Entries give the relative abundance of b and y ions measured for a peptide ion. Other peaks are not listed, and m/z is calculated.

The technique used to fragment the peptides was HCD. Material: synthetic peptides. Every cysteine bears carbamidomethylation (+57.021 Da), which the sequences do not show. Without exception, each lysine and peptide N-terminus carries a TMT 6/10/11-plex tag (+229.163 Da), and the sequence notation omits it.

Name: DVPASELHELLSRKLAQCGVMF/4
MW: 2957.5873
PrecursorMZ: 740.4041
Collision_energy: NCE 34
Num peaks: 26
166.09 353 y1
297.13 256 y2
345.20 378 b1
444.27 560 b2
539.79 158 b8++
559.64 49 b13+++
604.31 244 b9++
612.36 231 b4
641.85 426 y9++
660.85 49 b10++
673.37 85 y15+++
699.39 341 b5
716.42 85 b15+++
740.10 487 b16+++
763.41 73 y11++
782.79 158 b17+++
819.95 61 y12++
828.43 719 b6
836.13 171 b18+++
855.14 999 b19+++
876.50 292 y13++
888.16 512 b20+++
931.84 110 b21+++
941.02 402 y14++
941.51 853 b7
1009.55 292 y15++

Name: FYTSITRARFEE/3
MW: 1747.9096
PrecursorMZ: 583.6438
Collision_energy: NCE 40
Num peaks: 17
148.06 366 y1
377.24 682 b1
404.21 49 y6++
424.17 37 y3
454.73 73 y7++
511.27 73 y8++
540.30 792 b2
549.81 146 b7++
554.79 61 y9++
580.27 97 y4
585.33 49 b8++
605.31 85 y10++
641.35 682 b3
651.31 414 y5
686.85 219 y11++
728.38 999 b4
841.47 110 b5

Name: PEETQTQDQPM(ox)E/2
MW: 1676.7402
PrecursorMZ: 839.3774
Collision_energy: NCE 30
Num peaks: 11
295.10 100 y2
392.15 999 y3
456.27 20 b2
520.21 10 y4
585.31 40 b3
686.36 30 b4
814.41 90 b5
915.46 60 b6
1043.52 70 b7
1158.55 150 b8
1286.61 330 b9